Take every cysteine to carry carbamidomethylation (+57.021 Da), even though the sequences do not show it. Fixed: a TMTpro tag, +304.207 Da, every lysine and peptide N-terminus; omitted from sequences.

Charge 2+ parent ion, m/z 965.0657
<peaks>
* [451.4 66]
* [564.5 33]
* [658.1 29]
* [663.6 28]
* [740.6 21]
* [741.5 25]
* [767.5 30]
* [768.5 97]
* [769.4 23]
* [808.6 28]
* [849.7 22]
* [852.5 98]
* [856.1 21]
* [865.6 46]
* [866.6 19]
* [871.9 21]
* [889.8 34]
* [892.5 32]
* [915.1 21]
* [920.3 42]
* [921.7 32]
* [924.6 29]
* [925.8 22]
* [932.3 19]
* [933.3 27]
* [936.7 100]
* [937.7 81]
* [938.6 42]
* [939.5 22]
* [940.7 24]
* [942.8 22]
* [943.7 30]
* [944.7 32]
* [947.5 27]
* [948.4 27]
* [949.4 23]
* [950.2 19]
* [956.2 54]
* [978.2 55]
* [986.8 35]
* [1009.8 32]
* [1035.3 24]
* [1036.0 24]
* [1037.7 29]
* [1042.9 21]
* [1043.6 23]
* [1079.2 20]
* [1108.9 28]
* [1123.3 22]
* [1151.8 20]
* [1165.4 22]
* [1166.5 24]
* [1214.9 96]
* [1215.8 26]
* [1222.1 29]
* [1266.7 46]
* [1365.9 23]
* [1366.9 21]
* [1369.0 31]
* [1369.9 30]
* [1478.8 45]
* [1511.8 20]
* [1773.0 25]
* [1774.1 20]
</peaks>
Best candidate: LTYNQINDVIK (90%)
Calculated mass: 1928.1228 Da | Explained intensity: 25% | Bond coverage: 7 of 10 | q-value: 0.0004 | Protein: SKA complex subunit 1 (SKA1, Q96BD8) | Observed mass: 1928.117 Da
Annotation: 451.4 (y1), 564.5 (y2), 663.6 (y3), 768.5 (a4), 892.5 (y5), 924.6 (b5), 956.2 (prec-18^2+), 1037.7 (b6), 1151.8 (b7), 1266.7 (b8), 1365.9 (b9), 1366.9 (b9 iso1), 1478.8 (b10), 1511.8 (y10)

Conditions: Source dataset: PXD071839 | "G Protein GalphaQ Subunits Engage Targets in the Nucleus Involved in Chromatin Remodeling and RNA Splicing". Taxon: Homo sapiens. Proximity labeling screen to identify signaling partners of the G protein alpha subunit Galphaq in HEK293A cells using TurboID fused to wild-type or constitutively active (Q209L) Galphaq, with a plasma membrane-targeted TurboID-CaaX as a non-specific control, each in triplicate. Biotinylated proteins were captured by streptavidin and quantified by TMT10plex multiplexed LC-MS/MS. The sample: strain: HEK293A; material: cells; extract: streptavidin pulldown of biotinylated proteins; multiplexed conditions: Galphaq(Q209L)-TurboID, Galphaq(wild type)-TurboID, TurboID-CaaX control. The enzyme used for digestion was trypsin. Acquired on Orbitrap Fusion with CID. MS2 resolution: low (0.5 m/z tolerance).